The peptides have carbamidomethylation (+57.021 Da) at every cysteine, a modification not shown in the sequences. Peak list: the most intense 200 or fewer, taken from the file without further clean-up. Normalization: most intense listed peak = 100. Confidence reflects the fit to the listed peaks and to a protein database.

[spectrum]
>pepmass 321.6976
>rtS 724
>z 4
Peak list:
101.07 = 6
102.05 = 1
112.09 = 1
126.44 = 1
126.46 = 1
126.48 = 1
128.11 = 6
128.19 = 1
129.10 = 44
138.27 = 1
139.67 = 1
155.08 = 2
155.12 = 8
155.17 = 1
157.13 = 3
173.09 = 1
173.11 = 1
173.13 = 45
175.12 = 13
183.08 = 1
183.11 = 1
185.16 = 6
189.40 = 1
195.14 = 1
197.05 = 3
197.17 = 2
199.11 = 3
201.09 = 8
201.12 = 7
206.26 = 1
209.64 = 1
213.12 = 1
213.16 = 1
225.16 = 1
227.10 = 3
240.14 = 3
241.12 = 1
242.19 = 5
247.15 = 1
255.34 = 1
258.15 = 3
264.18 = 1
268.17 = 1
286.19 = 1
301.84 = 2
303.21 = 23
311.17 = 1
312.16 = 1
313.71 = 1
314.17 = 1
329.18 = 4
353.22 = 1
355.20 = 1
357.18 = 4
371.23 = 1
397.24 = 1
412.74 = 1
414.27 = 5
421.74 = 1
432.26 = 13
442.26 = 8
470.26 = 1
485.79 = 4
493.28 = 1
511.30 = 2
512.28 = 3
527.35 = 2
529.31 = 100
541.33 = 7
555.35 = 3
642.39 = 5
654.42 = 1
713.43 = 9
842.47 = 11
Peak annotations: 175.12 = y1+, 303.21 = y2+, 432.26 = y3+, 529.31 = y4+, 713.43 = y6+, 842.47 = y7+, 421.74 = y7++, 485.79 = y8++, 201.12 = b2+, 286.19 = y2-NH3+, 511.30 = y4-H2O+, 512.28 = y4-NH3+, 412.74 = y7-H2O++, 183.11 = b2-H2O+, 173.13 = a2+, 642.39 = prec++, 173.09 = int. EA-CO, 183.08 = int. EA-H2O, 185.16 = int. VL-CO, 199.11 = int. PE-CO, 201.09 = int. EA, 213.16 = int. VL, 227.10 = int. PE, 240.14 = int. KE-H2O, 242.19 = int. LK, 258.15 = int. KE, 311.17 = int. KEA-H2O, 314.17 = int. EAI, 329.18 = int. KEA, 353.22 = int. LKE-H2O, 355.20 = int. PEK, 371.23 = int. LKE, 442.26 = int. LKEA, 102.05 = imm E, 112.09 = imm R-NH3
Rank 1: TVLKEAIPEKR
How sure: 99%
Also possible: -
Mods: none | Elemental formula: C57H102N16O17 | Bonds covered: 8 of 10 | Protein: Citrate synthase (SMACR_05990, A0A8S8ZT26) | Location: 36-46 | Protein's organism: Sordaria macrospora | Measured neutral mass: 1282.761 Da

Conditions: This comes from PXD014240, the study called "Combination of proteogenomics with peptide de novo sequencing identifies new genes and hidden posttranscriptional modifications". Origin (species): Sordaria macrospora. Conditions of this sample: strain: R19027 (wild type); genotype: wild type; genome: PRJNA391581; material: mycelium; time: 7 days; medium: BMM liquid medium; method: trypsin digestion, pH 8. Proteins were proteolysed with trypsin.